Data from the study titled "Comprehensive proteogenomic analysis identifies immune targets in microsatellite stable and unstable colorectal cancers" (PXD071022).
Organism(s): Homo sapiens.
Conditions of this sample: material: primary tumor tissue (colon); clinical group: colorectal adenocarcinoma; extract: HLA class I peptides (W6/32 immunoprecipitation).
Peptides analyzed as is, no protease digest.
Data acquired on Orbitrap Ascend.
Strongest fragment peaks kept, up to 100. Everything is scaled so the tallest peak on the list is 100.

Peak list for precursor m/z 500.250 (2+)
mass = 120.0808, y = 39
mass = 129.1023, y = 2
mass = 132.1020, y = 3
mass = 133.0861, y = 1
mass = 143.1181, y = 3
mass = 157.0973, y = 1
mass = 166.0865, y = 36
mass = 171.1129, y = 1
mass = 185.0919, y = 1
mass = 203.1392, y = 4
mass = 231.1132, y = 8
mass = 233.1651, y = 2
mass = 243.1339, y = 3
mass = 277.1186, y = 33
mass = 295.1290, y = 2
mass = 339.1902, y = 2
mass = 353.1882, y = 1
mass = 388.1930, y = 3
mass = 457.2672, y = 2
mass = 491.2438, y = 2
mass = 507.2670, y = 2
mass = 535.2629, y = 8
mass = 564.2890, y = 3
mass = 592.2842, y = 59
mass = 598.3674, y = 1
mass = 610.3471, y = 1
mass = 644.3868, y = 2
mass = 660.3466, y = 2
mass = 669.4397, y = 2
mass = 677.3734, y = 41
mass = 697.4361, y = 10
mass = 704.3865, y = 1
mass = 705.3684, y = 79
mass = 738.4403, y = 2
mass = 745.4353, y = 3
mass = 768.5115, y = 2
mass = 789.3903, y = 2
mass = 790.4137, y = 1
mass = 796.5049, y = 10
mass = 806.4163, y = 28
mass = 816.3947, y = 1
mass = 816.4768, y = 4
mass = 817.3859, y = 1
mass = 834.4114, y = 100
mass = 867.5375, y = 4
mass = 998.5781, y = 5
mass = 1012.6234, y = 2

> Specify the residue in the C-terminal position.
Phenylalanine (F)

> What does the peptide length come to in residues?
A total of 9 residues.

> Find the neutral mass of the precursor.
998.485 Da = 2 × (m/z − 1.00728).

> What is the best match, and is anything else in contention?
  RSSGFGLEF	confident, 99%

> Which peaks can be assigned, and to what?
120.08 is imm. F, 143.12 is internal GL-CO, 166.09 is y_1, 171.11 is internal GL, 243.13 is internal LE, 277.12 is y_2-H2O, 295.13 is y_2, 353.19 is b_7²⁺, 388.19 is b_4, 491.24 is p-H2O²⁺, 507.27 is a_5, 535.26 is b_5, 564.29 is a_6, 592.28 is b_6, 677.37 is a_7, 705.37 is b_7, 806.42 is a_8, 816.39 is b_8-H2O, 817.39 is b_8-NH3, 834.41 is b_8

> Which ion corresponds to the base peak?
The m/z 834.4114 peak is b_8, meaning the first 8 residues (RSSGFGLE), charge 1+.